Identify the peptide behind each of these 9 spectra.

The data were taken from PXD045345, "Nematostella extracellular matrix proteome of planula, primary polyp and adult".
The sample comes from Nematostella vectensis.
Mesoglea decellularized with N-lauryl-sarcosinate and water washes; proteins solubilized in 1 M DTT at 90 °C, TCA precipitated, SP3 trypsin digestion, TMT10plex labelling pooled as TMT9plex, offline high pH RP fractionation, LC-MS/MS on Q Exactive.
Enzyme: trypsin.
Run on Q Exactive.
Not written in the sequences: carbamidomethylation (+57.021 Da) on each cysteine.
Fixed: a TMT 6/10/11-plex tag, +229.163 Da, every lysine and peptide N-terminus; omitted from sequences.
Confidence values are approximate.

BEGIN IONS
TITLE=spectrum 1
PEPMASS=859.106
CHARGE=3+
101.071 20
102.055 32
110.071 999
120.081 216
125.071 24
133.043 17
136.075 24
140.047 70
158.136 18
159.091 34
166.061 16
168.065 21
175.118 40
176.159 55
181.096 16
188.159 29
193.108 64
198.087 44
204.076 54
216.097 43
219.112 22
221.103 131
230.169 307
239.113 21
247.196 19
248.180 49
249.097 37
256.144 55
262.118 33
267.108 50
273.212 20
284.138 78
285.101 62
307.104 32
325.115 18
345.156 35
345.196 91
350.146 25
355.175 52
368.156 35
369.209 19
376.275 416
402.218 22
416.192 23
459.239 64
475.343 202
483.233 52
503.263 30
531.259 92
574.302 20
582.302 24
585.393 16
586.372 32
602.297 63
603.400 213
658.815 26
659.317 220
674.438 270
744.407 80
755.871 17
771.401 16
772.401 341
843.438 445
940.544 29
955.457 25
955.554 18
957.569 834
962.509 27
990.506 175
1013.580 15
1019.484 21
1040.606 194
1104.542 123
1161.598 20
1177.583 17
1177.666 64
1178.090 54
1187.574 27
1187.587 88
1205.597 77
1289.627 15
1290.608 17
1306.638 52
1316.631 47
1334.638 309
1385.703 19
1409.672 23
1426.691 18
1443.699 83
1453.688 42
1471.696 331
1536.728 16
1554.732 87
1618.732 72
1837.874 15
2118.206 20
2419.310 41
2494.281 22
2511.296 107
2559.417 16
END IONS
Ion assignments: y1 = 376.275; y2 = 475.343; y3 = 603.400; y4 = 674.438; y6 = 957.569; b1 = 345.196; b2 = 402.218; b3 = 531.259; b4 = 602.297; b5 = 659.317; b6 = 772.401; b7 = 843.438; b8 = 990.506; b9 = 1104.542; b10 = 1205.597; b11 = 1334.638; b12 = 1471.696; b13 = 1618.732; y3-H2O = 585.393; y3-NH3 = 586.372; y6-NH3 = 940.544; y7-CH4SO = 1040.606; y8-CH4SO = 1177.666; b10-H2O = 1187.587; b11-H2O = 1316.631; b12-H2O = 1453.688; b13-CH4SO = 1554.732; b15-CH4SO = 1837.874; a3 = 503.263; a4 = 574.302; a6 = 744.407; a8 = 962.509; a11 = 1306.638; a12 = 1443.699; internal NT-H2O = 198.087; internal NT = 216.097; internal AF = 219.112; internal EH-CO = 239.113; internal EH-H2O = 249.097; internal PW-CO = 256.144; internal FN = 262.118; internal EH = 267.108; internal PW = 284.138; internal HM[Oxidation] = 285.101; internal TEH-H2O = 350.146; internal PWA = 355.175; internal TEH = 368.156; internal PWAQ = 483.233; internal PWAQV = 582.302; Q immonium = 101.071; E immonium = 102.055; H immonium = 110.071; F immonium = 120.081; W immonium = 159.091; cleaved tag = 230.169
Putative peptide: DGEAGIAFNTEHM[Oxidation]PWAQVK [confident, 99%]
Mods: oxidation on M13 | Molecular formula: C109[13C]8H177N27[15N]2O34S | Explained intensity: 84% | Order not fixed by the main ion series: P14-W15

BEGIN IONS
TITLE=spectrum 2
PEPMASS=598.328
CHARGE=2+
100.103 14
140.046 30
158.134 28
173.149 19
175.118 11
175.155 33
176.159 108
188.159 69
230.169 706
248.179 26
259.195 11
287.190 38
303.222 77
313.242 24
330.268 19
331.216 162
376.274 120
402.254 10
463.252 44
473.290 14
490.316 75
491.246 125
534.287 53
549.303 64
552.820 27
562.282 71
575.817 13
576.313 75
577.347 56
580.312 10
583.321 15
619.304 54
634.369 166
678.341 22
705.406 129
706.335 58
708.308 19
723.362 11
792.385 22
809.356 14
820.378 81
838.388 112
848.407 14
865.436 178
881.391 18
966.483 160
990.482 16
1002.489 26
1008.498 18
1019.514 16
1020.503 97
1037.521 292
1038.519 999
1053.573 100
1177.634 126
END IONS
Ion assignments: y1 = 376.274; y2 = 490.316; y3 = 577.347; y4 = 634.369; y5 = 705.406; y6 = 865.436; b1 = 331.216; b2 = 491.246; b3 = 562.282; b4 = 619.304; b5 = 706.335; b6 = 820.378; y2-NH3 = 473.290; y6-NH3 = 848.407; a1 = 303.222; a2 = 463.252; a3 = 534.287; a5 = 678.341; a6 = 792.385; cleaved tag = 230.169
Putative peptide: TCAGSNK [confident, 99%]
Mods: only the fixed ones | Molecular formula: C43[13C]8H88N12[15N]2O16S | Explained intensity: 45% | Order not fixed by the main ion series: none

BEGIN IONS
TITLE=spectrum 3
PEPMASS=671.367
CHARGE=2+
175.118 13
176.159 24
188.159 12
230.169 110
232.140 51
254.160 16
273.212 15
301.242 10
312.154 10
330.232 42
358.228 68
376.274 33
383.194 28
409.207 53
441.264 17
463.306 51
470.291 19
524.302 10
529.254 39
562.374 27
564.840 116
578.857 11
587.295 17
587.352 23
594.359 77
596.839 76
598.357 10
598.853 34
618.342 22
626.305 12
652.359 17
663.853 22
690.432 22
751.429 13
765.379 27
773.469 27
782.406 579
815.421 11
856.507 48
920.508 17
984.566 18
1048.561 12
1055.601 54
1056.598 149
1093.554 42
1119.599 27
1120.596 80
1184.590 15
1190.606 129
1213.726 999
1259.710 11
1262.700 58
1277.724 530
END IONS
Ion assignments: y1 = 376.274; y2 = 463.306; y3 = 562.374; y4 = 690.432; b1 = 358.228; y5-CH4SO = 773.469; y6-CH4SO = 920.508; b2-CH4SO = 441.264; b5-CH4SO = 815.421; a1 = 330.232; cleaved tag = 230.169
Putative peptide: QM[Oxidation]M[Oxidation]QVSK [fairly confident, 90%]
Mods: oxidation on M2 and oxidation on M3 | Molecular formula: C50[13C]8H102N12[15N]2O17S2 | Explained intensity: 11% | Order not fixed by the main ion series: none

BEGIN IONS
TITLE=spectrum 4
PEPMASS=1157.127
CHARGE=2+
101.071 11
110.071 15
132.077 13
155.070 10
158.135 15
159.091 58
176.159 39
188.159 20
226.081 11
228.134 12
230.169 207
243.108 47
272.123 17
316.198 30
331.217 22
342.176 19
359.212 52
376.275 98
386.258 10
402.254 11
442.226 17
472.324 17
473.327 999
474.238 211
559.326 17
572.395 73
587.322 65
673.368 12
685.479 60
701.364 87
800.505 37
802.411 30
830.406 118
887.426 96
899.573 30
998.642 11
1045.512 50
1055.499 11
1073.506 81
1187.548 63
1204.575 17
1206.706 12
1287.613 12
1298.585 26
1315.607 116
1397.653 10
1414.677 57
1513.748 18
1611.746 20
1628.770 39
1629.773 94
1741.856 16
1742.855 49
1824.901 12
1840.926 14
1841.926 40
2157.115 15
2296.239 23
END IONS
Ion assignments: y1 = 376.275; y2 = 473.327; y3 = 572.395; y4 = 685.479; y5 = 800.505; y6 = 899.573; y7 = 998.642; b1 = 359.212; b2 = 474.238; b3 = 587.322; b4 = 701.364; b5 = 830.406; b6 = 887.426; b7 = 1073.506; b8 = 1187.548; b9 = 1315.607; b10 = 1414.677; b11 = 1513.748; b12 = 1628.770; b13 = 1741.856; b14 = 1840.926; b7-H2O = 1055.499; b9-NH3 = 1298.585; b10-NH3 = 1397.653; b12-NH3 = 1611.746; a1 = 331.217; a3 = 559.326; a4 = 673.368; a5 = 802.411; a7 = 1045.512; a9 = 1287.613; internal IN = 228.134; internal NQ = 243.108; internal NQV = 342.176; internal QVVD = 442.226; Q immonium = 101.071; W immonium = 159.091; cleaved tag = 230.169
Putative peptide: EDINEGWNQVVDLVPK [confident, 99%]
Mods: only the fixed ones | Molecular formula: C98[13C]8H167N23[15N]2O32 | Explained intensity: 86% | Order not fixed by the main ion series: none

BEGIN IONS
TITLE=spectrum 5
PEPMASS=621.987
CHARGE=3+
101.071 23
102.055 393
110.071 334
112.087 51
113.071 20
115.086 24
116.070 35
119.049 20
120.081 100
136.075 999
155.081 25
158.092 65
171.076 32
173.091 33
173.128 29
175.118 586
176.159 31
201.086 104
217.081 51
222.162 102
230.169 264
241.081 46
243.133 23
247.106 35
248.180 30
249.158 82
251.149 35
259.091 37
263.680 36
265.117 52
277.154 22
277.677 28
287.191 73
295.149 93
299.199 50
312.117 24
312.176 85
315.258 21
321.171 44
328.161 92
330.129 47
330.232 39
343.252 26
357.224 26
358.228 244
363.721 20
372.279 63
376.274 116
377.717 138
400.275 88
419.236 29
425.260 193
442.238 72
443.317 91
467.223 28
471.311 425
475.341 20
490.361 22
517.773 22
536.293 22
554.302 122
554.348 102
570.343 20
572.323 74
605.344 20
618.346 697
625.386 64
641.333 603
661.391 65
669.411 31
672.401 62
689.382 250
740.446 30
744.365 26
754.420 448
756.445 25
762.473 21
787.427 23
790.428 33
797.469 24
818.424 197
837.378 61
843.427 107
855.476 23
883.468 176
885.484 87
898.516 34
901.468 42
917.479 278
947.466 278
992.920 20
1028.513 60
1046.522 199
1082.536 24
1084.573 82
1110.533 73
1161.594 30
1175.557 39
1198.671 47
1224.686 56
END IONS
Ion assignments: y1 = 175.118; y2 = 312.176; y3 = 425.260; y4 = 554.302; y5 = 641.333; y5 2+ = 321.171; y6 = 754.420; y6 2+ = 377.717; y7 = 917.479; y8 = 1046.522; y9 = 1175.557; b1 = 358.228; b2 = 471.311; b3 = 618.346; b4 = 689.382; b5 = 818.424; b6 = 947.466; b7 = 1110.533; y1-NH3 = 158.092; y2-NH3 = 295.149; y4-H2O = 536.293; y8-H2O = 1028.513; b3-CH4SO = 554.348; b4-CH4SO = 625.386; b6-CH4SO = 883.468; a1 = 330.232; a2 = 443.317; a4 = 661.391; a5 = 790.428; a7 = 1082.536; internal AE-CO = 173.091; internal AE = 201.086; internal SE = 217.081; internal EE-H2O = 241.081; internal EL = 243.133; internal YL-CO = 249.158; internal LH = 251.149; internal EE = 259.091; internal YL = 277.154; internal AEE-H2O = 312.117; internal AEE = 330.129; internal SELH = 467.223; Q immonium = 101.071; E immonium = 102.055; H immonium = 110.071; R-NH3 immonium = 112.087; Y immonium = 136.075; cleaved tag = 230.169
Putative peptide: QIM[Oxidation]AEEYLSELHR [confident, 99%]
Mods: oxidation on M3 | Molecular formula: C78[13C]4H131N20[15N]O26S | Explained intensity: 78% | Order not fixed by the main ion series: none

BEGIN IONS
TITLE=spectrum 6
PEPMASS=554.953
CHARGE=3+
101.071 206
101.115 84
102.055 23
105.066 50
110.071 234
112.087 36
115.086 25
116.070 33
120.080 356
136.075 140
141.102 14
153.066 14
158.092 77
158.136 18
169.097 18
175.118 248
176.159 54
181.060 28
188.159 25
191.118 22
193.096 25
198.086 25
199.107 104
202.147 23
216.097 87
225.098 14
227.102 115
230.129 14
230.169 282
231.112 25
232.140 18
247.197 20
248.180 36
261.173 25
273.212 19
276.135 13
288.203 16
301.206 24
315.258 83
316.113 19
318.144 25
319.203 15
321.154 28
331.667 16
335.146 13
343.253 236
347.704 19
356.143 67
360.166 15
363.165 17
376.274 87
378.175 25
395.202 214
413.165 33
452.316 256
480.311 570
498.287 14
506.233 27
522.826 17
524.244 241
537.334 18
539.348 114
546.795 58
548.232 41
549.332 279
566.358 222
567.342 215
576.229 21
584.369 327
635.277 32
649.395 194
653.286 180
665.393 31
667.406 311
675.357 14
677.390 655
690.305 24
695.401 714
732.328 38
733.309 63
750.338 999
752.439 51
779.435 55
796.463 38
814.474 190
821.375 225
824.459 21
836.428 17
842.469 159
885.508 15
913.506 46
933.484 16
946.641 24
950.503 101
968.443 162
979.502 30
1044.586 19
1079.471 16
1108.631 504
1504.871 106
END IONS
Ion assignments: y1 = 175.118; y3 = 395.202; y4 = 524.244; y5 = 653.286; y6 = 750.338; y7 = 821.375; y8 = 968.443; b1 = 343.253; b2 = 480.311; b3 = 567.342; b4 = 695.401; b5 = 842.469; b6 = 913.506; y1-NH3 = 158.092; y2-NH3 = 321.154; y3-NH3 = 378.175; y4-H2O = 506.233; y5-H2O = 635.277; y5-H2O 2+ = 318.144; y6-H2O = 732.328; y6-NH3 = 733.309; y9-NH3 = 1079.471; b3-H2O = 549.332; b4-H2O = 677.390; b5-H2O = 824.459; a1 = 315.258; a2 = 452.316; a3 = 539.348; a4 = 667.406; a5 = 814.474; a6 = 885.508; internal AP-CO = 141.102; internal AP = 169.097; internal SQ-H2O = 198.086; internal PE-CO = 199.107; internal SQ = 216.097; internal HS = 225.098; internal PE = 227.102; internal QF = 276.135; internal EEG = 316.113; internal PEE = 356.143; internal SQF = 363.165; internal PEEG = 413.165; internal PEEGY = 576.229; Q immonium = 101.071; E immonium = 102.055; H immonium = 110.071; R-NH3 immonium = 112.087; F immonium = 120.080; Y immonium = 136.075; cleaved tag = 230.169
Putative peptide: LHSQFAPEEGYR [confident, 99%]
Mods: only the fixed ones | Molecular formula: C72[13C]4H112N19[15N]O22 | Explained intensity: 76% | Order not fixed by the main ion series: G10-Y11

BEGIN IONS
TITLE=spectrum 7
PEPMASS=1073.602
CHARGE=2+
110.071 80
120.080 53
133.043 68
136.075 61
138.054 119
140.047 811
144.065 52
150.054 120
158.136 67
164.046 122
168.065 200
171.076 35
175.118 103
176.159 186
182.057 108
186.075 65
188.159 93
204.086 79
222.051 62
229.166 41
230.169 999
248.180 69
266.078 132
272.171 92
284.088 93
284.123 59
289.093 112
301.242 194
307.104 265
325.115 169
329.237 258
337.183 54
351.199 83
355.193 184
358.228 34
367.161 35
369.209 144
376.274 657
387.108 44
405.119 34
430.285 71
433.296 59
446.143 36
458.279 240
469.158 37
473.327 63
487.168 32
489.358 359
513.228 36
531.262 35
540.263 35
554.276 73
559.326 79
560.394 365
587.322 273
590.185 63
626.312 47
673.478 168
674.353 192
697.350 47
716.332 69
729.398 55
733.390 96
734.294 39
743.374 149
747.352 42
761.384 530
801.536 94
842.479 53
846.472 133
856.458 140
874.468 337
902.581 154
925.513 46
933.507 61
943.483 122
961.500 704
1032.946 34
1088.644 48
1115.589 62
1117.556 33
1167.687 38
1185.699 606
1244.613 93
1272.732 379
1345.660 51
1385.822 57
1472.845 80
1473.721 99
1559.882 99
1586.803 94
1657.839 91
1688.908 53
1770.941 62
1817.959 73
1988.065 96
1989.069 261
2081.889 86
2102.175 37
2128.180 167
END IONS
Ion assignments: y1 = 376.274; y2 = 489.358; y3 = 560.394; y4 = 673.478; y5 = 801.536; y6 = 902.581; y8 = 1088.644; y9 = 1185.699; y10 = 1272.732; y11 = 1385.822; y12 = 1472.845; y13 = 1559.882; y14 = 1688.908; y15 = 1817.959; b1 = 329.237; b2 = 458.279; b3 = 587.322; b4 = 674.353; b5 = 761.384; b6 = 874.468; b7 = 961.500; b10 = 1244.613; b11 = 1345.660; b12 = 1473.721; b13 = 1586.803; b14 = 1657.839; y9-H2O = 1167.687; b5-H2O = 743.374; b6-H2O = 856.458; b7-H2O = 943.483; a1 = 301.242; a2 = 430.285; a3 = 559.326; a5 = 733.390; a6 = 846.472; a7 = 933.507; internal PGE = 284.123; internal PGETQ = 513.228; internal PGETQL = 626.312; cleaved tag = 230.169
Putative peptide: VEESSISPGETQLALK [confident, 99%]
Mods: only the fixed ones | Molecular formula: C88[13C]8H162N20[15N]2O32 | Explained intensity: 60% | Order not fixed by the main ion series: G9-E10

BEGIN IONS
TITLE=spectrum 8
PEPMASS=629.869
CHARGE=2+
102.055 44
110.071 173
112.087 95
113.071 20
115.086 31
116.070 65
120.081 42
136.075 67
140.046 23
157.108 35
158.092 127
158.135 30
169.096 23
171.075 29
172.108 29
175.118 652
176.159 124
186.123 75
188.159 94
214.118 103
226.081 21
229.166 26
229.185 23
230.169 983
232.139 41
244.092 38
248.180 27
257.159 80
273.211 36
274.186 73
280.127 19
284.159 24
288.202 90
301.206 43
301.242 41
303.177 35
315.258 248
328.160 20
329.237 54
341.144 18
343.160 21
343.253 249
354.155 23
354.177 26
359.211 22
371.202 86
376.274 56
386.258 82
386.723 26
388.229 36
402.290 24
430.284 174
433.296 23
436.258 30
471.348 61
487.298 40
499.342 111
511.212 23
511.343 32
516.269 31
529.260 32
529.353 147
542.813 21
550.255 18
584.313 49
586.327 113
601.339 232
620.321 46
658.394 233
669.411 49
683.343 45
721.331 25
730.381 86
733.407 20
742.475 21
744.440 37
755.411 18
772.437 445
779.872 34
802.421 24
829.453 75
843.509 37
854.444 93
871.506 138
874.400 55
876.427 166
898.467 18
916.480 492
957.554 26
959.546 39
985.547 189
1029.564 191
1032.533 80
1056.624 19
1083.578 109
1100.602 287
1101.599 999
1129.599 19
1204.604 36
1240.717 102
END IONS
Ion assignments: y1 = 175.118; y2 = 274.186; y3 = 388.229; y4 = 487.298; y5 = 601.339; y6 = 730.381; y7 = 829.453; y8 = 916.480; b1 = 343.253; b2 = 430.284; b3 = 529.353; b4 = 658.394; b5 = 772.437; b6 = 871.506; b7 = 985.547; y1-H2O = 157.108; y1-NH3 = 158.092; y2-NH3 = 257.159; y3-NH3 = 371.202; y5-NH3 = 584.313; y8-H2O = 898.467; b3-H2O = 511.343; b5-NH3 = 755.411; a1 = 315.258; a2 = 402.290; a5 = 744.440; a6 = 843.509; a7 = 957.554; internal NVN = 328.160; internal VEN = 343.160; E immonium = 102.055; R-NH3 immonium = 112.087; cleaved tag = 230.169
Putative peptide: ISVENVNVR [confident, 99%]
Mods: only the fixed ones | Molecular formula: C51[13C]4H96N15[15N]O17 | Explained intensity: 53% | Order not fixed by the main ion series: none

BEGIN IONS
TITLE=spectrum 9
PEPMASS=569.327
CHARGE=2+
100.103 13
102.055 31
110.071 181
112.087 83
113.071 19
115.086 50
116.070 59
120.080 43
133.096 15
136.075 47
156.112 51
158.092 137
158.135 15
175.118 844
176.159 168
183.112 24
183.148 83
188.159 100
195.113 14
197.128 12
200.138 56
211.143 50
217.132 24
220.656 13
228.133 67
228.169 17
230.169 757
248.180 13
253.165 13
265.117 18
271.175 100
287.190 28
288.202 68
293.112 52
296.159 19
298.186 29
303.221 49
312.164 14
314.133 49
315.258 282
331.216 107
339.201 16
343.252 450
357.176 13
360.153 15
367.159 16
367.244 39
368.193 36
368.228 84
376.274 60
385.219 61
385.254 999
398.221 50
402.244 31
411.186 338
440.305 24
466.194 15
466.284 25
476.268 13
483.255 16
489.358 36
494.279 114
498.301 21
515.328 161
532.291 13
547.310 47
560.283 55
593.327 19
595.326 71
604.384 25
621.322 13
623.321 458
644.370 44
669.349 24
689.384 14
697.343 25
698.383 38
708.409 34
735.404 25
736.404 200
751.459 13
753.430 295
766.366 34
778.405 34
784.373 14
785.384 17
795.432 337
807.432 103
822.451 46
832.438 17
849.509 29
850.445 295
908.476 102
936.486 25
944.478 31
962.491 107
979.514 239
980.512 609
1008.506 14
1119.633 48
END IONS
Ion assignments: y1 = 175.118; y2 = 288.202; y3 = 402.244; y4 = 515.328; y5 = 644.370; y6 = 807.432; b1 = 331.216; b2 = 494.279; b3 = 623.321; b4 = 736.404; b5 = 850.445; y1-NH3 = 158.092; y2-NH3 = 271.175; y3-NH3 = 385.219; y4-NH3 = 498.301; b2-H2O = 476.268; b5-H2O = 832.438; a1 = 303.221; a2 = 466.284; a3 = 595.326; a4 = 708.409; a5 = 822.451; internal EIN = 357.176; E immonium = 102.055; R-NH3 immonium = 112.087; Y immonium = 136.075; cleaved tag = 230.169
Putative peptide: TYEINLR [confident, 99%]
Mods: only the fixed ones | Molecular formula: C48[13C]4H85N12[15N]O15 | Explained intensity: 39% | Order not fixed by the main ion series: none